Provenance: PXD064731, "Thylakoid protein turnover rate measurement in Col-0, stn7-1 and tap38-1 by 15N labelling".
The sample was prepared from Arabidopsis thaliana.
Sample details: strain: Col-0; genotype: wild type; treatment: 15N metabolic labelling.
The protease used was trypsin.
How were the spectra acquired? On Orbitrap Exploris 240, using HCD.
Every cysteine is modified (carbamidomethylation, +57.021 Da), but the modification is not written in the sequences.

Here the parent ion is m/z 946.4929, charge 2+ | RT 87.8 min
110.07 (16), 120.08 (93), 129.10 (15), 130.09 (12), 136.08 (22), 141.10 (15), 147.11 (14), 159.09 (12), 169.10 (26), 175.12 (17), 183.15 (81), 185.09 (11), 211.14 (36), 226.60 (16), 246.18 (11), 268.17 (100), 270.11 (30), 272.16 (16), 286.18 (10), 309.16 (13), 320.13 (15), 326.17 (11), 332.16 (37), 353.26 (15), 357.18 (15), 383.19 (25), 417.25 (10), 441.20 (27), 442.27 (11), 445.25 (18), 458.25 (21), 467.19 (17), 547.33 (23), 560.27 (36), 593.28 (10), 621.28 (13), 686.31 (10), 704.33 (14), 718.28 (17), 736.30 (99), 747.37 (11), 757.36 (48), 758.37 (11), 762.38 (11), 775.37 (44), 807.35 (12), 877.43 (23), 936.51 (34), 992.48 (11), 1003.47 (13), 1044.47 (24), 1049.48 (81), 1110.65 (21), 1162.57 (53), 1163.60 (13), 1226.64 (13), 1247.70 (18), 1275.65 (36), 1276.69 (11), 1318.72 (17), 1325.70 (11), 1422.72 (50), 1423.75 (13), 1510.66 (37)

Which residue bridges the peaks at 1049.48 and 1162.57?
Peak-to-peak difference 113.09; matches leucine or isoleucine (L/I), residue mass 113.08.

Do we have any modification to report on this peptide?
The answer is no.

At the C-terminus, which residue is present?
R, that is, arginine.

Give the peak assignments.
y1+: 175.12
y3+: 458.25
y7+: 877.43
y9+: 1049.48
y10+: 1162.57
y11+: 1275.65
y12+: 1422.72
b4+: 357.18
a3+: 272.16
Imm-F: 120.08
Imm-W: 159.09

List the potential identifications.
1) GELGIFLIGDQSGFPWR (prob. 99%)